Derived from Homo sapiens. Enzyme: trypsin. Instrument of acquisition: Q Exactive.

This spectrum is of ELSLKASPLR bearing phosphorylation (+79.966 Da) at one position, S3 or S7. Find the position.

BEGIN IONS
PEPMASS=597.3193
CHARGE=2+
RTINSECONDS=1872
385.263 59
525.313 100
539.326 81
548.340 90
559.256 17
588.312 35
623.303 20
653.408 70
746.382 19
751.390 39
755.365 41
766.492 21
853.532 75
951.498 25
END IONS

The residue carrying it is S7: ELSLKAS[Phospho]PLR. Agreement with y5 at 623.303 and y6 at 751.390 is found for S7 but not for S3.

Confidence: high
Interpreted peaks: 385.263 is y3; 525.313 is y5-H3PO4; 548.340 is prec-H3PO4^2+; 588.312 is prec-H2O^2+; 623.303 is y5; 653.408 is y6-H3PO4; 751.390 is y6; 766.492 is y7-H3PO4; 853.532 is y8-H3PO4; 951.498 is y8